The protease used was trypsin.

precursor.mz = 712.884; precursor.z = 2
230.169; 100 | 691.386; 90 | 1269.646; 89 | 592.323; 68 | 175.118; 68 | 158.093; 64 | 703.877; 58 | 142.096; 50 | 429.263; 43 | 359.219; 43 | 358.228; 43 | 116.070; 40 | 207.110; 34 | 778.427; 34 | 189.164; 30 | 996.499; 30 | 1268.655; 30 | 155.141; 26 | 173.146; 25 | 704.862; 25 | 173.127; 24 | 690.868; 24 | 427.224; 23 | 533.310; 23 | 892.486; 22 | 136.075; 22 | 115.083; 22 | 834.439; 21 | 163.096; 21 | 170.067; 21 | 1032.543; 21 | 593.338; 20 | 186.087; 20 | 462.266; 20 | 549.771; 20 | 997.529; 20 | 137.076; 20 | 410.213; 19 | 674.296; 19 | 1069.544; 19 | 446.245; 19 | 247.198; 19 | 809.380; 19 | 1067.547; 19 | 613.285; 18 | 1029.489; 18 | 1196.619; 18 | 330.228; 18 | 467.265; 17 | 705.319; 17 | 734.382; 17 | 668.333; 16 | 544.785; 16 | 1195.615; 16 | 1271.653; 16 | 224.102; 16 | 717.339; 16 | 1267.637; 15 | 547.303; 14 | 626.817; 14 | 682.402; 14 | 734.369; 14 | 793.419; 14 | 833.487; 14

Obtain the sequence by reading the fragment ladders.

Neutral precursor mass: 1423.753 Da, from m/z 712.884 at charge 2+.

y ladder from the C-terminus, baseline water + proton = 19.018:
y1 175.118: +156.100 = R
y? 462.266: +287.148 = a gap consistent with M + R
y? 533.310: +71.044 = A
y? 734.382: +201.072 = a gap consistent with N + S
y? 996.499: +262.117 = a gap consistent with V + Y
y? 1067.547: +71.048 = A
MH+ exceeds the last y ion by 357.21, corresponding to Q with the terminal +229.16

b ladder (N-terminus first), start = proton (1.007):
b1 358.228: +357.221 = Q with the terminal +229.16
b2 429.263: +71.035 = A
b3 592.323: +163.060 = Y
b4 691.386: +99.063 = V
b5 778.427: +87.041 = S
b6 892.486: +114.059 = N

Partial sequence: [+229.1629]-QAYVSNA(287.148 Da)R.

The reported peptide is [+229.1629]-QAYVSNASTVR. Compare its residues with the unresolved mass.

Gap 287.148 -> STV (287.148)
Whole peptide: calculated 1423.762 Da, measured 1423.753.

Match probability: 0.99
Explained peaks: {"imm(Y)": 136.075, "y1-NH3": 158.093, "y1": 175.118, "cleaved tag": 230.169, "a1": 330.228, "b1": 358.228, "b2": 429.263, "y4": 462.266, "y5": 533.310, "b3": 592.323, "b4": 691.386, "prec-H2O++": 703.877, "y7-NH3": 717.339, "y7": 734.382, "b5": 778.427, "b6": 892.486, "y9": 996.499, "b8-H2O": 1032.543, "y10": 1067.547}